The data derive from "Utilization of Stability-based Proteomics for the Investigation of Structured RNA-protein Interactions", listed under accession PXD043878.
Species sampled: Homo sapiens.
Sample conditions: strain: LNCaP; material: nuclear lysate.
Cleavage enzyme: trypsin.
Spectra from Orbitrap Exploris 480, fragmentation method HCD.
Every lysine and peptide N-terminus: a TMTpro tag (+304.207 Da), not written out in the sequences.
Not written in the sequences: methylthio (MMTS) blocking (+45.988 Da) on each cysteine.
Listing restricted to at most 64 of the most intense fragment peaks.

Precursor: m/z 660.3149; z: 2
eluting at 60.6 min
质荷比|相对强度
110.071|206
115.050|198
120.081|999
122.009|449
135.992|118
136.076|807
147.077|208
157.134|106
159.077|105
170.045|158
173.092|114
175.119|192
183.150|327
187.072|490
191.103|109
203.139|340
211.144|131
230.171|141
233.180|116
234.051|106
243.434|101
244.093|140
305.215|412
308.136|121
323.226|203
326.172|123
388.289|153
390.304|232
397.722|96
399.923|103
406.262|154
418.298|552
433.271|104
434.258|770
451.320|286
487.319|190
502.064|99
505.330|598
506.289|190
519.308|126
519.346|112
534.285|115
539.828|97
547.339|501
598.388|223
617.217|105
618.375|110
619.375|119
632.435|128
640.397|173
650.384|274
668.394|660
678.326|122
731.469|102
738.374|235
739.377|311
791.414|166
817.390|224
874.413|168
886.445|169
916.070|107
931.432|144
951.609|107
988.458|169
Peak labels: imm(Y) = 136.076, y_2 = 203.139, GGE internal = 244.093, cleaved tag = 305.215, a_1 = 390.304, b_1 = 418.298, b_2-H2O = 487.319, b_2 = 505.330, a_3 = 640.397, b_3-H2O = 650.384, b_3 = 668.394, b_4 = 817.390, b_5 = 874.413, b_6 = 931.432, b_7 = 988.458
Candidate: LSYCGGGEAL
ID confidence: 0.99
Mods: only the fixed ones
Molecular formula: C50[13C]7H91N11[15N]2O18S2
Theoretical neutral mass: 1318.6222 Da
Precursor mass error: -5.3 ppm
Backbone bonds with an ion: 8 of 9
Source protein: UPF0598 protein C8orf82 (C8orf82, Q6P1X6)
Organism: Homo sapiens
Termini: one end was not made by the enzyme
Order taken from the database: A9-L10